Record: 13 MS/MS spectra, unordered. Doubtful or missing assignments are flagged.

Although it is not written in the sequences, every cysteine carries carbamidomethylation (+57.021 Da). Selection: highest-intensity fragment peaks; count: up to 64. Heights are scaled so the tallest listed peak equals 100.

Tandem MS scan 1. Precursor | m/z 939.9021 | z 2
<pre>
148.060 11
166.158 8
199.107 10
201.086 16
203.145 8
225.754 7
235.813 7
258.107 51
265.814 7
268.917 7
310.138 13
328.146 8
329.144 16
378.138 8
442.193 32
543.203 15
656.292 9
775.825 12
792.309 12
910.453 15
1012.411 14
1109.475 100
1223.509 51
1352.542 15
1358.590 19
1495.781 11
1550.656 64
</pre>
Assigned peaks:
* 148.060 = y1+ +E
* 1012.411 = y10+
* 1109.475 = y11+ +P
* 1223.509 = y12+ +N
* 1352.542 = y13+ +E
* 1550.656 = y15+ +PT
* 258.107 = b3+ +AGE
* 329.144 = b4+ +A
* 656.292 = b7+ +PTE
* 1358.590 = b14+
* 201.086 = y2-H2O+
* 199.107 = int PT
* 442.193 = int PTEN
Interpretation: AGEAPTENPAPATEQSSAE, carrying a sodium ion in place of a proton (+21.982 Da) at an undetermined site 0.40

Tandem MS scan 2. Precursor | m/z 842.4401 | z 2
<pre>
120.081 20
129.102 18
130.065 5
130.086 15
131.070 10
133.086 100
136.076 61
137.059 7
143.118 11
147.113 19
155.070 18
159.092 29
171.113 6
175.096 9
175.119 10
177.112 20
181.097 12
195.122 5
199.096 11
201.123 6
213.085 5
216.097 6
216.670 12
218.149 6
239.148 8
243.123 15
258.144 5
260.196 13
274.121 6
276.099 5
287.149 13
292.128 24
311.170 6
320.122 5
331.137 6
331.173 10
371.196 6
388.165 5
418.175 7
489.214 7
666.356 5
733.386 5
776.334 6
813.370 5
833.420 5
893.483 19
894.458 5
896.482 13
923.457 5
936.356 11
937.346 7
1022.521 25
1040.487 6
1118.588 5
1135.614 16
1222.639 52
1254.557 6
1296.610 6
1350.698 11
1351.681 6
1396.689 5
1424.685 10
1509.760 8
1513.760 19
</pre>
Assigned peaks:
* 147.113 = y1+ +K
* 260.196 = y2+ +L
* 1022.521 = y10+
* 1135.614 = y11+ +L
* 1222.639 = y12+ +S
* 1350.698 = y13+ +Q
* 1513.760 = y14+ +Y
* 171.113 = b2+ +GI
* 813.370 = b7+
* 1296.610 = b13+
* 1424.685 = b14+ +Q
* 129.102 = y1-H2O+
* 130.086 = y1-NH3+
* 1118.588 = y11-NH3+
* 143.118 = a2+
* 1396.689 = a14+
* 136.076 = Y immonium
Interpretation: GIYQSLEGAVQAGQLK with a sodium ion in place of a proton (+21.982 Da); the site is not settled 0.90

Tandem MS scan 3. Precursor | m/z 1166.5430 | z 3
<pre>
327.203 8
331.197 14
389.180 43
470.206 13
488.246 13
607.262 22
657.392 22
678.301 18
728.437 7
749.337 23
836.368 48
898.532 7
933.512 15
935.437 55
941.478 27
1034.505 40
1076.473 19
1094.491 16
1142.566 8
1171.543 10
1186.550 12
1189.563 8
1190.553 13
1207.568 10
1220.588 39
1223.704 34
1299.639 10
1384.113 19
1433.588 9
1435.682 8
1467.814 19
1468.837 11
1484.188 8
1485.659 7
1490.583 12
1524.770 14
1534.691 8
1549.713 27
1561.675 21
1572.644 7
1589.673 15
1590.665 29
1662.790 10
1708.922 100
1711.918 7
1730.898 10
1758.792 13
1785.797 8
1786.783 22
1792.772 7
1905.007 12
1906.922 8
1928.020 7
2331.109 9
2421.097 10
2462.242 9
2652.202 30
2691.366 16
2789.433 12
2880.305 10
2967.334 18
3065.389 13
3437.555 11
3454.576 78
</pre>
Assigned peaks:
* 1142.566 = y10+
* 1524.770 = y14+
* 1094.491 = b9+
* 1485.659 = b12+ +YPM
* 2880.305 = b25+
* 1076.473 = b9-H2O+
Interpretation: RSDSYQEDIYPMTPGTEPALTPDEWLGGVNR with an M+3 precursor 0.55

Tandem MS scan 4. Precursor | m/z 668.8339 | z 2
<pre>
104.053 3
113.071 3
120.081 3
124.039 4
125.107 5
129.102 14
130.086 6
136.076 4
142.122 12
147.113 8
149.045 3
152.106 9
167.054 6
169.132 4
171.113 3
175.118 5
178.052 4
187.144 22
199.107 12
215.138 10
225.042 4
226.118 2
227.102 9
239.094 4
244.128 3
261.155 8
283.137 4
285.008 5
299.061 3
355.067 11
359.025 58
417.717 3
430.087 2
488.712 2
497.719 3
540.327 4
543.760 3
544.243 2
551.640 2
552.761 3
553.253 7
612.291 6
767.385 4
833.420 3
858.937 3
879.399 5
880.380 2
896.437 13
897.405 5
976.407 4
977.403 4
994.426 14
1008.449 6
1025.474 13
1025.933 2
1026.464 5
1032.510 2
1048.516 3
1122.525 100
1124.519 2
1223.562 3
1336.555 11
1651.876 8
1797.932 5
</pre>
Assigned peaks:
* 147.113 = y1+ +K
* 261.155 = y2+ +N
* 767.385 = y6+
* 896.437 = y7+ +E
* 1025.474 = y8+ +E
* 1122.525 = y9+ +P
* 1223.562 = y10+ +T
* 612.291 = y10++
* 215.138 = b2+ +LT
* 129.102 = y1-H2O+
* 130.086 = y1-NH3+
* 244.128 = y2-NH3+
* 879.399 = y7-NH3+
* 1008.449 = y8-NH3+
* 552.761 = y9-H2O++
* 553.253 = y9-NH3++
* 187.144 = a2+
* 171.113 = int TP-CO
* 199.107 = int TP
* 227.102 = int PE
Interpretation: LTPEEEEILNK + a sodium ion in place of a proton (+21.982 Da) (site open) 0.90

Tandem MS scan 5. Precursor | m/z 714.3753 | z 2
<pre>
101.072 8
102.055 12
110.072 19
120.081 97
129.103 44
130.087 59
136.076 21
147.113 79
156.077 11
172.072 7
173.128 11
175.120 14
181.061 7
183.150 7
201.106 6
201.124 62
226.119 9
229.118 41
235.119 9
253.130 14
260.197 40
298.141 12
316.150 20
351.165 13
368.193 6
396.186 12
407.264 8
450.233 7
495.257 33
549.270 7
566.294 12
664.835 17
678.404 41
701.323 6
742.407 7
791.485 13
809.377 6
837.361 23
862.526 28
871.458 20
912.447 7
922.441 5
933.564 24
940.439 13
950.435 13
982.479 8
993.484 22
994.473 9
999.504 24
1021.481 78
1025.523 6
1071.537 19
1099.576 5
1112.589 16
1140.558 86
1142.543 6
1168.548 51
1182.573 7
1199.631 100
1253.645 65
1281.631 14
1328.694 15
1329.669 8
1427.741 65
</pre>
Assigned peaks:
* 147.113 = y1+ +K
* 260.197 = y2+ +L
* 407.264 = y3+ +F
* 742.407 = y6+ +E(+21.98)IA
* 871.458 = y7+ +E
* 999.504 = y8+ +Q
* 1112.589 = y9+ +L
* 1199.631 = y10+ +S
* 664.835 = y11++ +E
* 229.118 = b2+ +VE
* 316.150 = b3+ +S
* 837.361 = b7+
* 950.435 = b8+ +I
* 1021.481 = b9+ +A
* 1168.548 = b10+ +F
* 1281.631 = b11+ +L
* 129.103 = y1-H2O+
* 130.087 = y1-NH3+
* 982.479 = y8-NH3+
* 298.141 = b3-H2O+
* 201.124 = a2+
* 993.484 = a9+
* 1140.558 = a10+
* 1253.645 = a11+
* 1427.741 = precursor+
* 101.072 = Q immonium
* 102.055 = E immonium
* 120.081 = F immonium
Interpretation: VESLQEEIAFLK and a sodium ion in place of a proton (+21.982 Da), position not fixed by the fragments 0.90

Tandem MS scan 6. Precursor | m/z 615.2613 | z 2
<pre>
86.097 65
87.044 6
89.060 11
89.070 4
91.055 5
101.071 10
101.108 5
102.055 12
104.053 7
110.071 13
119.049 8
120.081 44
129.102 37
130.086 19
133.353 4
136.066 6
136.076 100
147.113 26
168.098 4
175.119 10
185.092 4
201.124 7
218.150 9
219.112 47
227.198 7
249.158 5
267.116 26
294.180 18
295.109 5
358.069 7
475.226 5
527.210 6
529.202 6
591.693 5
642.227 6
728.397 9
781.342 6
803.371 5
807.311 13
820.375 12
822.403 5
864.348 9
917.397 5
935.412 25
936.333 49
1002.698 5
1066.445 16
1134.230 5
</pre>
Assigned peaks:
* 147.113 = y1+ +K
* 294.180 = y2+ +F
* 820.375 = y6+
* 935.412 = y7+ +D
* 1066.445 = y8+ +M
* 295.109 = b2+ +YM
* 936.333 = b7+
* 129.102 = y1-H2O+
* 130.086 = y1-NH3+
* 803.371 = y6-NH3+
* 917.397 = y7-H2O+
* 267.116 = a2+
* 527.210 = int DIE(+21.98)F
* 86.097 = L/I immonium
* 101.108 = K immonium
* 104.053 = M immonium
* 120.081 = F immonium
* 136.076 = Y immonium
Interpretation: YMDIEFDFK, carrying a sodium ion in place of a proton (+21.982 Da) at an undetermined site 0.90

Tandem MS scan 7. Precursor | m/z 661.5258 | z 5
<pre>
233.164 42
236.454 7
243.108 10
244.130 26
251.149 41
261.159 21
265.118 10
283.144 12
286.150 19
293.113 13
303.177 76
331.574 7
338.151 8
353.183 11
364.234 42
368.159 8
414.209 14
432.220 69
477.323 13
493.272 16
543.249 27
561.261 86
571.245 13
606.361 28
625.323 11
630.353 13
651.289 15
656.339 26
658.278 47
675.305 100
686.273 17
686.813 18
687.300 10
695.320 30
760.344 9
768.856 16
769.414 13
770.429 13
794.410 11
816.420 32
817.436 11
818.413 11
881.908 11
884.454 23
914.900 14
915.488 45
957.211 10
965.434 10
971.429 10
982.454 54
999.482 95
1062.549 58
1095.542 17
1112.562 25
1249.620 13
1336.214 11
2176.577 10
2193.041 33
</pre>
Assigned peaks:
* 303.177 = y2+ +QR
* 432.220 = y3+ +E
* 561.261 = y4+ +E
* 675.305 = y5+ +N
* 338.151 = y5++
* 999.482 = y8+ +PNL
* 1112.562 = y9+ +L
* 1249.620 = y10+ +H
* 625.323 = y10++
* 884.454 = y14++
* 818.413 = b7+
* 695.320 = b12++
* 768.856 = b13++ +F
* 914.900 = b15++ +YE
* 286.150 = y2-NH3+
* 414.209 = y3-H2O+
* 543.249 = y4-H2O+
* 658.278 = y5-NH3+
* 982.454 = y8-NH3+
* 1095.542 = y9-NH3+
* 794.410 = y13-NH3++
* 651.289 = b11-NH3++
* 686.813 = b12-NH3++
* 760.344 = b13-NH3++
* 251.149 = int LH
* 265.118 = int YE-CO
* 293.113 = int YE
* 364.234 = int ILH
* 493.272 = int EILH
Interpretation: ADNKFNKEQQN(+0.98)AFYEILHLPNLNEEQR 0.60 / ADN(+0.98)KFNKEQQNAFYEILHLPNLNEEQR 0.05 / ADNKFNKEQQ(+0.98)NAFYEILHLPNLNEEQR 0.05 / ADNKFN(+0.98)KEQQNAFYEILHLPNLNEEQR 0.05

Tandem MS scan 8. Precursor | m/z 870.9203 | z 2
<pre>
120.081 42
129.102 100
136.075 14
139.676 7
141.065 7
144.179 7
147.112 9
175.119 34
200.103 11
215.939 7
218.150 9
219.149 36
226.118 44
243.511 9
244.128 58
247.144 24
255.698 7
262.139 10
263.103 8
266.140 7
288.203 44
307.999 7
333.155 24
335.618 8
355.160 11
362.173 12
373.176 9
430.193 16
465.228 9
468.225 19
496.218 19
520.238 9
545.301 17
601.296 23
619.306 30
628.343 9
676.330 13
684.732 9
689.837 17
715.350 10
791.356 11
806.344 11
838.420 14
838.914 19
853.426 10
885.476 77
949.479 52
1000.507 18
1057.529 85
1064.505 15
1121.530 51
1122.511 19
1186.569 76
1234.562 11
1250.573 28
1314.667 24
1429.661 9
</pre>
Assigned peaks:
* 147.112 = y1+ +K
* 262.139 = y2+ +D
* 619.306 = y5+ +EDL
* 1000.507 = y10+
* 1057.529 = y11+ +G
* 1186.569 = y12+ +E
* 1064.505 = b10+
* 1121.530 = b11+ +G
* 1250.573 = b12+ +E
* 129.102 = y1-H2O+
* 244.128 = y2-H2O+
* 226.118 = int PGA
* 120.081 = F immonium
* 136.075 = Y immonium
Interpretation: RFYSEGPGAVGEDLDK with an M+1 precursor 0.99
Molecular formula: C76H114N20O27
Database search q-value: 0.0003

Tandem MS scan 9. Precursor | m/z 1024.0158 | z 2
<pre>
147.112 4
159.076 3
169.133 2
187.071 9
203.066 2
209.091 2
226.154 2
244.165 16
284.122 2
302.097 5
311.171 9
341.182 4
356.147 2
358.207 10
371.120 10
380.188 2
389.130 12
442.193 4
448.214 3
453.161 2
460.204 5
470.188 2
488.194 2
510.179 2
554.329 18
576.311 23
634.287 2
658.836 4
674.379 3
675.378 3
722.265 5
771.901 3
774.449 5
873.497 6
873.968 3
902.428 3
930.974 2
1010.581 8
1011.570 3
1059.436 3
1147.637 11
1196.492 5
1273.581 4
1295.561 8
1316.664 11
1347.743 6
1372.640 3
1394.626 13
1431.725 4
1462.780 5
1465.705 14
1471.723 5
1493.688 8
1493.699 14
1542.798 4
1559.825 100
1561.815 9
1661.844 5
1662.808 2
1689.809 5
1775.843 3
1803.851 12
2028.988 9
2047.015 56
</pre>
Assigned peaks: none
Interpretation: unidentified

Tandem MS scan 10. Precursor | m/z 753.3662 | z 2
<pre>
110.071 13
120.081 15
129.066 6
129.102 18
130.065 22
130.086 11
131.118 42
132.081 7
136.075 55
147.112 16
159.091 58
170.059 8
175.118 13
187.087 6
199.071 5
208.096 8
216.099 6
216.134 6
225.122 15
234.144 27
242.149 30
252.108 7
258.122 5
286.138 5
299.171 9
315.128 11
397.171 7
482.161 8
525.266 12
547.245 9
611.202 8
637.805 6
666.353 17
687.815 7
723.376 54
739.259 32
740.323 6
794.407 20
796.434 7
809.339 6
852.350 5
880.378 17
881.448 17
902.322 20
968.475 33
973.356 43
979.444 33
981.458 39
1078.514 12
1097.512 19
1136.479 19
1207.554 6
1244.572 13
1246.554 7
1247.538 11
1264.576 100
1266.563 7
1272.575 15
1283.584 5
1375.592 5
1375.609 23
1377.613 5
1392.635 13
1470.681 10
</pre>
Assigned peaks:
* 147.112 = y1+ +K
* 234.144 = y2+ +S
* 525.266 = y4+ +YQ
* 809.339 = y6+ +FD(+21.98)
* 880.378 = y7+ +A
* 979.444 = y8+ +V
* 1078.514 = y9+ +V
* 1207.554 = y10+ +E
* 1264.576 = y11+ +G
* 1392.635 = y12+ +Q
* 242.149 = b2+ +LQ
* 299.171 = b3+ +G
* 981.458 = b9+
* 1272.575 = b11+ +YQ
* 129.102 = y1-H2O+
* 130.086 = y1-NH3+
* 216.134 = y2-H2O+
* 1375.609 = y12-NH3+
* 687.815 = y12-H2O++
* 225.122 = b2-NH3+
* 216.099 = int QS
* 286.138 = int GEV
* 315.128 = int QGE
* 120.081 = F immonium
* 136.075 = Y immonium
Interpretation: LQGEVVAFDYQSK with a sodium ion in place of a proton (+21.982 Da); the site is not settled 0.90

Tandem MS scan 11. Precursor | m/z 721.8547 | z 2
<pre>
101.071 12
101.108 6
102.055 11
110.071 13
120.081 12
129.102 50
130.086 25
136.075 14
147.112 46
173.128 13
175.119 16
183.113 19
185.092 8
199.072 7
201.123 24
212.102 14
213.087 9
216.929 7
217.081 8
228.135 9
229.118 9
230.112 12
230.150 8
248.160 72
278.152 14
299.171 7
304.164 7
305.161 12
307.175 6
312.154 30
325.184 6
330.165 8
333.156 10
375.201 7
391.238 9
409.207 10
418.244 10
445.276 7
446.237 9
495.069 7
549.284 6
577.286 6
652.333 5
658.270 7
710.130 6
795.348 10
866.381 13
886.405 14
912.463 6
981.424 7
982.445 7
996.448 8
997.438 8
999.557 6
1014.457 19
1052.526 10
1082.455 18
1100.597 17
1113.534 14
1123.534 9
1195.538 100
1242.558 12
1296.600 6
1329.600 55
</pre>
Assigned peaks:
* 147.112 = y1+ +K
* 248.160 = y2+ +T
* 549.284 = y5+ +SVD
* 886.405 = y8+ +TD(+21.98)V
* 1014.457 = y9+ +Q
* 1113.534 = y10+ +V
* 1242.558 = y11+ +E
* 1329.600 = y12+ +S
* 201.123 = b2+ +IS
* 330.165 = b3+ +E
* 795.348 = b7+
* 1195.538 = b11+
* 1296.600 = b12+ +T
* 129.102 = y1-H2O+
* 130.086 = y1-NH3+
* 230.150 = y2-H2O+
* 996.448 = y9-H2O+
* 997.438 = y9-NH3+
* 183.113 = b2-H2O+
* 312.154 = b3-H2O+
* 173.128 = a2+
* 199.072 = int SE-H2O
* 212.102 = int QT-H2O
* 217.081 = int SE
* 228.135 = int VQ
* 229.118 = int EV
* 230.112 = int QT
* 101.071 = Q immonium
* 101.108 = K immonium
* 102.055 = E immonium
Interpretation: ISEVQTDVSVDTK and a sodium ion in place of a proton (+21.982 Da), position not fixed by the fragments 0.90

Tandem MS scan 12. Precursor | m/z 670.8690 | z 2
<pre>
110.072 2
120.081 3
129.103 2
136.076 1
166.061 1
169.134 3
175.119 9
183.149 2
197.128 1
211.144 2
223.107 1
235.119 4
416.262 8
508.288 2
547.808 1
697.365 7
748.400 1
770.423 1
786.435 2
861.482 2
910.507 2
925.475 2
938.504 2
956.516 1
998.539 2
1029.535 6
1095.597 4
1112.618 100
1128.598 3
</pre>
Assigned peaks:
* 175.119 = y1+ +R
* 416.262 = y3+ +QL
* 508.288 = y8++
* 1112.618 = y9+ +P
* 925.475 = b8+
* 748.400 = y6-NH3+
* 861.482 = y7-NH3+
* 998.539 = y8-NH3+
* 1095.597 = y9-NH3+
* 547.808 = y9-H2O++
* 235.119 = int PH
* 697.365 = int PHLVLD(+21.98)
* 110.072 = H immonium
Interpretation: LDPHLVLDQLR, carrying a sodium ion in place of a proton (+21.982 Da) at an undetermined site 0.40

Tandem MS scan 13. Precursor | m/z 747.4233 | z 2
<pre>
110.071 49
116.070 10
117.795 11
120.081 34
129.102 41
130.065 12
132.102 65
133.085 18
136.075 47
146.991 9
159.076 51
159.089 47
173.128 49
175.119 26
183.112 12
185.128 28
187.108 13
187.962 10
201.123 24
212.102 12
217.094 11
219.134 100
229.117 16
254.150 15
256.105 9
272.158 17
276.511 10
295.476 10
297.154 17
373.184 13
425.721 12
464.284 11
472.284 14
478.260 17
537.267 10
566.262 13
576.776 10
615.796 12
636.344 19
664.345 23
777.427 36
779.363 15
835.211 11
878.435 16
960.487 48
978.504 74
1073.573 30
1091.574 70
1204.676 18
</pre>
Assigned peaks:
* 132.102 = y1+ +L
* 219.134 = y2+ +S
* 478.260 = b4+
* 664.345 = b5+ +W
* 777.427 = b6+ +I
* 978.504 = b9+ +GGS
* 1091.574 = b10+ +I
* 1204.676 = b11+ +L
* 201.123 = y2-H2O+
* 272.158 = y3-H2O+
* 960.487 = b9-H2O+
* 1073.573 = b10-H2O+
* 159.076 = int AS
* 185.128 = int LA
* 187.108 = int SV
* 373.184 = int SVW
* 136.075 = Y immonium
* 159.089 = W immonium
Interpretation: KYSVWIGGSILASL 0.99
Molecular formula: C71H112N16O19
Mass error: +2.1 ppm
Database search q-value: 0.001

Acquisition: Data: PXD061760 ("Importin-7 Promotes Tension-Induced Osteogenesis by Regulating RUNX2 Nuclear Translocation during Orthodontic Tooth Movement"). Taxon: Rattus norvegicus. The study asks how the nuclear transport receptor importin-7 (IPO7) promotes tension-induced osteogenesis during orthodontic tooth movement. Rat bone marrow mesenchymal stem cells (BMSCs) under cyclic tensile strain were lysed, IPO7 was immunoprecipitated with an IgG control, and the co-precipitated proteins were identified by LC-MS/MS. The protease used was trypsin. Acquired on Q Exactive. Fragments with a clear isotope pattern were recalculated as singly charged ions.